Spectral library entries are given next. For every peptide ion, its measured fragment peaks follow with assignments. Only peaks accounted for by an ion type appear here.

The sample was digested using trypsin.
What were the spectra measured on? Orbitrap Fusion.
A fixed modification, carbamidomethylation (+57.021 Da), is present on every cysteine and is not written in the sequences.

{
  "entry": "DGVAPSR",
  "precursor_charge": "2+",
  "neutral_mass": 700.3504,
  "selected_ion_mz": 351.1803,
  "peakList": {"430.238": [999, "y(4)+"],"272.126": [210, "b(3)+"],"173.058": [74, "b(2)+"],"171.114": [55, "internal VA"],"701.358": [50, "parent+"],"175.119": [47, "y(1)+"],"343.166": [38, "b(4)+"],"529.315": [28, "y(5)+"],"145.060": [28, "a(2)+"],"143.118": [27, "internal VA-CO"],"262.151": [26, "y(2)+"],"359.204": [23, "y(3)+"],"413.212": [21, "y(4)-NH3+"],"325.155": [20, "b(4)-H2O+"],"342.177": [13, "parent-H2O++"]}
}
Confidence in the match: 0.99

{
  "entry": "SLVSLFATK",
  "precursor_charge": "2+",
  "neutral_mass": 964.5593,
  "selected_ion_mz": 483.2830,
  "peakList": {"765.451": [999, "y(7)+"],"173.129": [871, "a(2)+"],"201.125": [429, "b(2)+"],"666.385": [385, "y(6)+"],"579.347": [108, "y(5)+"],"120.081": [105, "immonium F"],"466.268": [95, "y(4)+"],"300.192": [60, "b(3)+"],"248.157": [42, "y(2)+"],"648.372": [39, "y(6)-H2O+"],"147.111": [36, "y(1)+"],"187.107": [36, "internal VS"],"747.429": [36, "y(7)-H2O+"],"387.217": [31, "b(4)+"],"383.230": [30, "y(7)++"],"282.180": [24, "b(3)-H2O+"],"130.084": [24, "y(1)-NH3+"],"348.190": [24, "internal SLF"],"332.196": [23, "internal LFA"]}
}
Confidence in the match: 0.99

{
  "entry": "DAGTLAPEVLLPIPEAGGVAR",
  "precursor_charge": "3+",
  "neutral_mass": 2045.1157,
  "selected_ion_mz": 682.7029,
  "peakList": {"756.407": [999, "y(8)+"],"966.539": [843, "y(10)+"],"378.707": [504, "y(8)++"],"530.296": [406, "y(6)+"],"949.485": [249, "b(10)-H2O+"],"159.078": [204, "a(2)+"],"659.351": [196, "y(7)+"],"511.246": [187, "b(6)-H2O+"],"869.506": [173, "y(9)+"],"345.147": [159, "b(4)+"],"327.138": [156, "b(4)-H2O+"],"187.068": [156, "b(2)+"],"440.207": [156, "b(5)-H2O+"],"854.432": [150, "b(9)+"],"529.269": [124, "b(6)+"],"737.336": [102, "b(8)-H2O+"],"459.266": [102, "y(5)+"],"739.383": [97, "y(8)-NH3+"],"552.346": [97, "internal PEVLL"],"1079.605": [94, "y(11)+"],"836.409": [93, "b(9)-H2O+"]}
}
Confidence in the match: 0.90

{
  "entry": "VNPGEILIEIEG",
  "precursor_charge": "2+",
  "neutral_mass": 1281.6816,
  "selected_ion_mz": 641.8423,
  "peakList": {"965.527": [999, "b(9)+"],"623.378": [937, "internal PGEILI"],"610.320": [894, "b(6)+"],"214.116": [529, "b(2)+"],"205.083": [466, "y(2)+"],"497.234": [466, "b(5)+"],"836.496": [466, "b(8)+"]}
}
Confidence in the match: 0.99